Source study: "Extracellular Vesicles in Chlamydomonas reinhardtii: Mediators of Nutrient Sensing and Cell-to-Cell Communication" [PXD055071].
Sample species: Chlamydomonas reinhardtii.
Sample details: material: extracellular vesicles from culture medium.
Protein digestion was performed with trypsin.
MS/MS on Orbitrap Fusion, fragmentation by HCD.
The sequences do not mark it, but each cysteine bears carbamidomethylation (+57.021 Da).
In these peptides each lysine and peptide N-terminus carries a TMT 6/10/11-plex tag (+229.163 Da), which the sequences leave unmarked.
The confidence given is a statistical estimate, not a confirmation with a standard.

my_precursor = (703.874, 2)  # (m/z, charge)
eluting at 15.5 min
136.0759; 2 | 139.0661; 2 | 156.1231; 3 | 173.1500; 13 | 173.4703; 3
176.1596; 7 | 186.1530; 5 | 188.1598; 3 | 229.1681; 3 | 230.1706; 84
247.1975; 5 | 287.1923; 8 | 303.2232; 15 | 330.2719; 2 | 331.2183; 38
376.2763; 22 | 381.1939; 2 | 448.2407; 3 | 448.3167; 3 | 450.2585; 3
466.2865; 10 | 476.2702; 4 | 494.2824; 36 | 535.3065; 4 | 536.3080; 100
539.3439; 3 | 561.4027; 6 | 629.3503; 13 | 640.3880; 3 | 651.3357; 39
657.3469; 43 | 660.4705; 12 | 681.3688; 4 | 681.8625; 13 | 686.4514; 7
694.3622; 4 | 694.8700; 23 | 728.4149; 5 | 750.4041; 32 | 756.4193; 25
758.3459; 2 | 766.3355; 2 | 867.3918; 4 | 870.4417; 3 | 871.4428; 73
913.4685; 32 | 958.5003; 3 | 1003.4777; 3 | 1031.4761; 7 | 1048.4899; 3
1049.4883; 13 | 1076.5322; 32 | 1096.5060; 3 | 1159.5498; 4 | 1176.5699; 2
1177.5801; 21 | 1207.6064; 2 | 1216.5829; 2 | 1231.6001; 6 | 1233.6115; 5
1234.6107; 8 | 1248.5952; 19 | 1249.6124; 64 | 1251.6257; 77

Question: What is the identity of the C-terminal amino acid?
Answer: Lysine [K].

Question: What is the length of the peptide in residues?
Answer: Peptide length = 7 residues.

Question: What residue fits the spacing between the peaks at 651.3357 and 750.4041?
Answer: Here the gap is 99.0684, a match for valine (V) with its residue mass of 99.0684.

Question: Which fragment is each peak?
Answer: 136.0759 (imm Y), 230.1706 (intact tag), 303.2232 (a1), 331.2183 (b1), 376.2763 (y1), 466.2865 (a2), 476.2702 (b2-H2O), 494.2824 (b2), 536.3080 (y2), 629.3503 (a3), 651.3357 (y3), 657.3469 (b3), 694.8700 (precursor-H2O²⁺), 750.4041 (y4), 756.4193 (b4), 871.4428 (b5), 913.4685 (y5), 1003.4777 (a6), 1031.4761 (b6), 1076.5322 (y6)

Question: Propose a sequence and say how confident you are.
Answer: TYYVDCK
Confidence in the match: 99%
Runners-up: n/a

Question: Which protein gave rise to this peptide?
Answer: Fungal lipase-type domain-containing protein (CHLRE_09g399400v5, A0A2K3DCY5), residues 153 to 159.

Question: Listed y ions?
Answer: y1, y2, y3, y4, y5 and y6.